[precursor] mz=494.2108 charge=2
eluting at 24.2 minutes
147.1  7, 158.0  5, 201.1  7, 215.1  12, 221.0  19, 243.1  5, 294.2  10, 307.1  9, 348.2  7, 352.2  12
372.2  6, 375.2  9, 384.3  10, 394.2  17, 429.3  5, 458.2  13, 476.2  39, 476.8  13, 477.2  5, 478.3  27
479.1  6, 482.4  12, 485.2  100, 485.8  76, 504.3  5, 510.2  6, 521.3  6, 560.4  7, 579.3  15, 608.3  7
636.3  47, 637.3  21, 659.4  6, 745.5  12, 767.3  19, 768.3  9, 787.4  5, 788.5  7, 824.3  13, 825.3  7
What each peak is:
478.3: y4
579.3: y5
636.3: y6
767.3: y7
384.3: y7^2
824.3: y8
221.0: b2
352.2: b3
510.2: b5
158.0: y1-17
375.2: y7-18^2
485.2: p-18^2
479.1: y4 M+1
637.3: y6 M+1
768.3: y7 M+1
825.3: y8 M+1
Best hit: YGMGTSTDR (confident, 99%)
Mods: none; Elemental formula: C39H62N12O16S; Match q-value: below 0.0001; Species: Prymnesium parvum; Order taken from the database: S6-R9

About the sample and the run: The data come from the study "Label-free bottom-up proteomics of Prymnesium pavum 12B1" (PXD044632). This sample is of Prymnesium parvum origin. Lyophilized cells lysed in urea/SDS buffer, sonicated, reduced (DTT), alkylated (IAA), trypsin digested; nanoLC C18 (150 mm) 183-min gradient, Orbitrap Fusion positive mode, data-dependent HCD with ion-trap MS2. The proteins underwent trypsin digestion. Which instrument and fragmentation? Orbitrap Fusion and CID. The fragment scans are low resolution (about ±0.5 m/z).